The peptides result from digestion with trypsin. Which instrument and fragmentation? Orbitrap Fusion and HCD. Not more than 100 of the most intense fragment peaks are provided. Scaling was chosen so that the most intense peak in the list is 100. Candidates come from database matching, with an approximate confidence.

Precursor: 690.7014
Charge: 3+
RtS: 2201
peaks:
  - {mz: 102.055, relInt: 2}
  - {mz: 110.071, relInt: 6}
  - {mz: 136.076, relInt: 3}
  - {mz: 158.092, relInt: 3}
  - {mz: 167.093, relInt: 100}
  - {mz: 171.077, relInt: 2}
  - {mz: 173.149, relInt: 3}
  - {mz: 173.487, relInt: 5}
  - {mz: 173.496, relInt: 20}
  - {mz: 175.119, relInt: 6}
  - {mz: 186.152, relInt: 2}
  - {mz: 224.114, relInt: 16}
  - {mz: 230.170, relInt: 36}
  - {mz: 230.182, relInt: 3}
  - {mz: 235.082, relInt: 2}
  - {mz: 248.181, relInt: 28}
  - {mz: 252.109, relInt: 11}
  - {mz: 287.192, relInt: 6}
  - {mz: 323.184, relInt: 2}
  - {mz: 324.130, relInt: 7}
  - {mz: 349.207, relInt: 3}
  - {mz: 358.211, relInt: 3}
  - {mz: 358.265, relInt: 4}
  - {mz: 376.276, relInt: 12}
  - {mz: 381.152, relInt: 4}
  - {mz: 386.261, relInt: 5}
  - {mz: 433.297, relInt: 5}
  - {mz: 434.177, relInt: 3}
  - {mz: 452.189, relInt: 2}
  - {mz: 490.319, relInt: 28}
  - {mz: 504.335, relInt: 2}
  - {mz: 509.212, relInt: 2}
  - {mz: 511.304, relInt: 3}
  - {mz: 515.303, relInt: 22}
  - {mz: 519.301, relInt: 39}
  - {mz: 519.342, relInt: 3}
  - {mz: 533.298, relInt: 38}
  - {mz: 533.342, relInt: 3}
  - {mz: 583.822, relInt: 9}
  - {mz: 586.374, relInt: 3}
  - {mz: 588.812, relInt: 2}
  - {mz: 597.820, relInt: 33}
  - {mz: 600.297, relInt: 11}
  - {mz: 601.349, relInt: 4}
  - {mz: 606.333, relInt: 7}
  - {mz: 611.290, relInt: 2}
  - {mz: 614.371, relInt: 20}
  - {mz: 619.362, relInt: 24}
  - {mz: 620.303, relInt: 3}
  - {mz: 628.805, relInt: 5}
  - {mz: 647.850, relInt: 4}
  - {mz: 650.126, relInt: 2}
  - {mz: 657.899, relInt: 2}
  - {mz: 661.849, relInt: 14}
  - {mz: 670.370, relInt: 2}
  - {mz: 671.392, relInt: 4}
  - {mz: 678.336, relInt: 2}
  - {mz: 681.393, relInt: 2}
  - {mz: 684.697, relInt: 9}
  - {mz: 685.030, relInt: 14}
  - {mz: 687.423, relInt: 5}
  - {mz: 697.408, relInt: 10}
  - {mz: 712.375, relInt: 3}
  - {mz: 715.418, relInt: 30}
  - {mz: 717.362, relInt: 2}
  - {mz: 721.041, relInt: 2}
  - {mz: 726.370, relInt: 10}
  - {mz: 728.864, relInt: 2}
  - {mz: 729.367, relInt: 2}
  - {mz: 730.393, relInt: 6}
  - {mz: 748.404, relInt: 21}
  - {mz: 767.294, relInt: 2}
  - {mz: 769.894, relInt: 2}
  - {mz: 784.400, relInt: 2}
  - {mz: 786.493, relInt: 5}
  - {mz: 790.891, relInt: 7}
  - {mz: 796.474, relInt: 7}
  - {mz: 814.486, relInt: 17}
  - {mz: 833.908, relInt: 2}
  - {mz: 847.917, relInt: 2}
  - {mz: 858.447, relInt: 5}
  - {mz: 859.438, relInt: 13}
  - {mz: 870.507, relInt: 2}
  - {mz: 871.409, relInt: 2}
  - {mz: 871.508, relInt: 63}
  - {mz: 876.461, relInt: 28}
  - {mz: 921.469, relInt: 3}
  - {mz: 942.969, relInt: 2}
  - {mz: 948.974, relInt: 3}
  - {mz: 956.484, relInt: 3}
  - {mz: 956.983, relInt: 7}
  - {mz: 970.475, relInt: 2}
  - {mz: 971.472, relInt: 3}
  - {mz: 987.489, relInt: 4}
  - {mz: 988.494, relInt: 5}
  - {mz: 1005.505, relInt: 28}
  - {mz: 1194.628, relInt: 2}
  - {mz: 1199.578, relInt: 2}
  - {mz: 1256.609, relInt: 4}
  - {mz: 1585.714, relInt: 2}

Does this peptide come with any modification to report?
Yes. Modification(s): a TMT 6/10/11-plex tag on the N-terminus, carbamidomethylation on H8 and a TMT 6/10/11-plex tag on K15.

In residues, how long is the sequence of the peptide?
Number of residues: 15.

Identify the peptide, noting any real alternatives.
[+229.1629]-GVEVTVGH[+57.0215]EQEEGGK[+229.1629]
ID confidence: 0.90

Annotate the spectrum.
376.276 = y1; 433.297 = y2; 490.319 = y3; 619.362 = y4; 748.404 = y5; 876.461 = y6; 1005.505 = y7; 1199.578 = y8; 600.297 = y8(2+); 1256.609 = y9; 628.805 = y9(2+); 678.336 = y10(2+); 728.864 = y11(2+); 287.192 = b1; 386.261 = b2; 515.303 = b3; 614.371 = b4; 715.418 = b5; 814.486 = b6; 871.508 = b7; 533.298 = b8(2+); 1194.628 = b9; 597.820 = b9(2+); 661.849 = b10(2+); 726.370 = b11(2+); 790.891 = b12(2+); 847.917 = b14(2+); 601.349 = y4-H2O; 730.393 = y5-H2O; 858.447 = y6-H2O; 859.438 = y6-NH3; 987.489 = y7-H2O; 833.908 = y13-H2O(2+); 697.408 = b5-H2O; 796.474 = b6-H2O; 588.812 = b9-H2O(2+); 717.362 = b11-H2O(2+); 358.265 = a2; 586.374 = a4; 687.423 = a5; 786.493 = a6; 684.697 = prec-H2O(3+); 685.030 = prec-NH3(3+); 224.114 = int(GH[+57.0215]-CO); 252.109 = int(GH[+57.0215]); 324.130 = int(H[+57.0215]E); 381.152 = int(GH[+57.0215]E); 434.177 = int(H[+57.0215]EQ-H2O); 452.189 = int(H[+57.0215]EQ); 509.212 = int(GH[+57.0215]EQ); 102.055 = immonium E; 110.071 = immonium H; 230.170 = tag ion; 729.367 = y11(2+)+i; 988.494 = y7-H2O+i

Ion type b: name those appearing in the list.
b1, b2, b3, b4, b5, b6, b7, b8, b9, b10, b11, b12 and b14.

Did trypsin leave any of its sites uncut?
Zero missed sites.